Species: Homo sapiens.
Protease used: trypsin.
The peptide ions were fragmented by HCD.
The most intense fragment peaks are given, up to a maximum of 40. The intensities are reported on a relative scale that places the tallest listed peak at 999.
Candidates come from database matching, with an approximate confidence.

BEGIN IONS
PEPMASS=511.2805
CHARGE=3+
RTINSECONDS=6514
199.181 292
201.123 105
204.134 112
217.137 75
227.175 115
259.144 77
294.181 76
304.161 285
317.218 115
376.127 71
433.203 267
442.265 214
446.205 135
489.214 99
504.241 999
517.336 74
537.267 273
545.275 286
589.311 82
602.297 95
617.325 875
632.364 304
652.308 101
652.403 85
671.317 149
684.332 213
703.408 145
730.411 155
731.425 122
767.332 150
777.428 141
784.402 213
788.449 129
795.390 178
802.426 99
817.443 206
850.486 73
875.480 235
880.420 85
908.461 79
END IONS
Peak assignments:
y2 304.161
y3 433.203
y4 504.241
y5 617.325
y6 730.411
y7 817.443
b2 227.175
b5 545.275
b6 602.297
b8-H2O 784.402
a2 199.181
int LS 201.123
int C[Carbamidomethyl]SAG 376.127
Candidates:
* IIC[Carbamidomethyl]SAGLSLLAEER (high, 99%)
Modifications: carbamidomethylation on C3
Theoretical neutral mass: 1530.8076 Da
Cleavages seen: 9 of 13
Precursor neutral mass: 1530.820 Da
Probable co-eluting peptide: LGQM[Oxidation]VLSGVDTVLGK, 3+, precursor 511.62. Ions: y2 204.134, y3 317.218, b4 446.205, y5 517.336, y6 632.364, y7 731.425, y8 788.449, y9 875.480